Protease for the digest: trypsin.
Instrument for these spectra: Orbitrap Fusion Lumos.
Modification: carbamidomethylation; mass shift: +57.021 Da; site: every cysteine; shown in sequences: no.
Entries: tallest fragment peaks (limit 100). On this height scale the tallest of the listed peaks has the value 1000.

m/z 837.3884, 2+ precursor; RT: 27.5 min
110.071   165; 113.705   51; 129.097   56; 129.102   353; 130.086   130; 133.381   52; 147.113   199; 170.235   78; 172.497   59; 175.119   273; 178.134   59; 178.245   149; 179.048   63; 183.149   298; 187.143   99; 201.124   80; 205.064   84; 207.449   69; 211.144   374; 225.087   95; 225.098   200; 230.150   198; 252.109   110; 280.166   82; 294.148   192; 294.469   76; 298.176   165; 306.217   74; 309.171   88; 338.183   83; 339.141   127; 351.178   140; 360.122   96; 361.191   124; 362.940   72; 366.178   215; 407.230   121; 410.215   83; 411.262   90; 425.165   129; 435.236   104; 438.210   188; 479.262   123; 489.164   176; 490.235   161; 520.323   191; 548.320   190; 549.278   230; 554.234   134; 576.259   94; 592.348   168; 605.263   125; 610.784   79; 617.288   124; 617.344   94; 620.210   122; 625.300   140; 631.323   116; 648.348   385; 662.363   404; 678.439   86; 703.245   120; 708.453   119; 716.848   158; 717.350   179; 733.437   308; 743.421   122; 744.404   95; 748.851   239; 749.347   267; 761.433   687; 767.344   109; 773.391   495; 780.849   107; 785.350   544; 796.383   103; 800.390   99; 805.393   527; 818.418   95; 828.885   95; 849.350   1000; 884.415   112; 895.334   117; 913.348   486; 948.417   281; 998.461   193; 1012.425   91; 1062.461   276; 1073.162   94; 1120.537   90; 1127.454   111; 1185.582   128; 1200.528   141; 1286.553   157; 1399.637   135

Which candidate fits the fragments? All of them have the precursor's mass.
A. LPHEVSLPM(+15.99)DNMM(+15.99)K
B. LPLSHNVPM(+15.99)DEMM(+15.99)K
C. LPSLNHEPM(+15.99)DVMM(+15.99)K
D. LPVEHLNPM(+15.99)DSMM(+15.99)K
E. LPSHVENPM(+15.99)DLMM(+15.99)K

Answer: B (LPLSHNVPM(+15.99)DEMM(+15.99)K). Matches (b and y ions) = 5 for A, 13 for B, 9 for C, 5 for D and 7 for E.

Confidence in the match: probable, 90%
Other candidates: LPLSHNVPM(+15.99)DEM(+15.99)MK [unlikely, 5%]
Interpreted peaks (first sequence):
y1 147.113
y2 294.148
y4 554.234
y7 913.348
y8 1012.425
y13++ 780.849
b2 211.144
b4 411.262
b5 548.320
b6 662.363
b7 761.433
b10 1120.537
b11++ 625.300
y1-H2O 129.102
y1-NH3 130.086
y2-CH4SO 230.150
y3-CH4SO 361.191
y4-CH4SO 490.235
y5-CH4SO 605.263
y7-CH4SO 849.350
y7-H2O 895.334
y8-CH4SO 948.417
y9-CH4SO 1062.461
y11-CH4SO 1286.553
y12-CH4SO 1399.637
y13-CH4SO++ 748.851
b3-H2O 306.217
b7-H2O 743.421
b7-NH3 744.404
a2 183.149
a5 520.323
a7 733.437
p-CH4SO++ 805.393
p-NH3++ 828.885
int. PLS-H2O 280.166
int. PLS 298.176
int. LSH 338.183
int. SHN 339.141
int. HNV 351.178
int. PM(+15.99)D 360.122
int. PLSH 435.236
int. SHNV 438.210
int. PM(+15.99)DE 489.164
int. PLSHN 549.278
int. PM(+15.99)DEM 620.210
int. PLSHNV 648.348
immonium H 110.071
y13-CH4SO++ 13C 749.347